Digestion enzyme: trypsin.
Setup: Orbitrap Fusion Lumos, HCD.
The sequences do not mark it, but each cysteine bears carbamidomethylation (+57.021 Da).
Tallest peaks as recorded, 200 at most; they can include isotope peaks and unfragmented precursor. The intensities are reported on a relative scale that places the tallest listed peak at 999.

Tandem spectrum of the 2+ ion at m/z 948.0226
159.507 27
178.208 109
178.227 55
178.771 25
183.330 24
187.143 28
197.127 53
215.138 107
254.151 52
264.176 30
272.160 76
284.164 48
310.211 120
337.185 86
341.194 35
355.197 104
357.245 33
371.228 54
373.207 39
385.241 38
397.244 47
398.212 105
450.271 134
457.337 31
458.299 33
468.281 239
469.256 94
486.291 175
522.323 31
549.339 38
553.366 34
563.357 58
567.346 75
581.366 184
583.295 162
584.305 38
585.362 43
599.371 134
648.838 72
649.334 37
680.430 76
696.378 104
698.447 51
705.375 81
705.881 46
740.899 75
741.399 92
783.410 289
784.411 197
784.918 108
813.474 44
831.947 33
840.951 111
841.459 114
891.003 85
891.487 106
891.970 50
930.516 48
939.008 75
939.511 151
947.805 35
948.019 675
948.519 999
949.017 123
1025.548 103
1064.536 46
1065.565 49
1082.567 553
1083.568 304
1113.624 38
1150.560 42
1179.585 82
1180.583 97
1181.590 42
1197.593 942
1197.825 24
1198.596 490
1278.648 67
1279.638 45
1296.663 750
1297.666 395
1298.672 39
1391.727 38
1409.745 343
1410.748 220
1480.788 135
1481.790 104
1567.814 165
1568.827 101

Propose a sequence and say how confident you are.
LTLSALVDGK[GG]SINAGGHK, probability 99%

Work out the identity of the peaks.
y(3) at 341.19 | y(4) at 398.21 | y(5) at 469.26 | y(6) at 583.30 | y(7) at 696.38 | y(8) at 783.41 | y(9) at 1025.55 | y(10) at 1082.57 | y(11) at 1197.59 | y(12) at 1296.66 | y(12)++ at 648.84 | y(13) at 1409.75 | y(13)++ at 705.38 | y(14) at 1480.79 | y(14)++ at 740.90 | y(15) at 1567.81 | y(16)++ at 840.95 | y(17)++ at 891.49 | b(2) at 215.14 | b(5) at 486.29 | b(6) at 599.37 | b(7) at 698.45 | b(8) at 813.47 | y(11)-H2O at 1179.59 | y(11)-NH3 at 1180.58 | y(12)-H2O at 1278.65 | y(13)-H2O at 1391.73 | y(16)-H2O++ at 831.95 | b(2)-H2O at 197.13 | b(3)-H2O at 310.21 | b(4)-H2O at 397.24 | b(5)-H2O at 468.28 | b(6)-H2O at 581.37 | b(7)-H2O at 680.43 | a(2) at 187.14 | a(5) at 458.30 | precursor-H2O++ at 939.01 | precursor-NH3++ at 939.51 | precursor++ at 948.02 | int(LSA-H2O) at 254.15 | int(LSA) at 272.16 | int(SALV) at 371.23 | int(TLSA) at 373.21 | int(LSAL) at 385.24 | y(12)++ M+1 at 649.33 | y(13)++ M+1 at 705.88 | y(14)++ M+1 at 741.40 | y(8) M+1 at 784.41 | y(16)++ M+1 at 841.46 | precursor++ M+1 at 948.52 | precursor++ M+2 at 949.02 | y(10) M+1 at 1083.57 | y(11)-NH3 M+1 at 1181.59 | y(11) M+1 at 1198.60 | y(12) M+1 at 1297.67 | y(12) M+2 at 1298.67 | y(13) M+1 at 1410.75 | y(14) M+1 at 1481.79 | y(15) M+1 at 1568.83

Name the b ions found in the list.
b2, b5, b6, b7 and b8.

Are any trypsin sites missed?
None present.

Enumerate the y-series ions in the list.
y3, y4, y5, y6, y7, y8, y9, y10, y11, y12, y13, y14, y15, y16 and y17.